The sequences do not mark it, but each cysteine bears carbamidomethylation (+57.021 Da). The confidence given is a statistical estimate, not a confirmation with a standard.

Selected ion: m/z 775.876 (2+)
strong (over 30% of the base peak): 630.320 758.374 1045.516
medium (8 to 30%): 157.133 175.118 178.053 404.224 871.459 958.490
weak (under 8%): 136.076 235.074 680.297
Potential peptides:
  ALSSM[Oxidation]SSLQPEASAR, probability 0.99
Calculated monoisotopic mass: 1549.7406 Da | Backbone bonds with an ion: 7 of 14 | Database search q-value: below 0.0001 | Measured neutral mass: 1549.737 Da | Residues whose order the peaks leave open: A1-M5, P10-E11, A12-A14
Peak assignments: 630.320: y6, 1045.516: y10, 758.374: y7, 958.490: y9, 871.459: y8, 157.133: a2, 404.224: y4, 175.118: y1, 680.297: b7, 235.074: internal SM[Oxidation]

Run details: Species listed for the study: Homo sapiens and Mus musculus. Sample details: material: iPSC-derived cardiomyocytes; time: day 105 of differentiation; extract: mitochondria-enriched protein extract. Protein digestion was performed with trypsin. Instrument for these spectra: Q Exactive.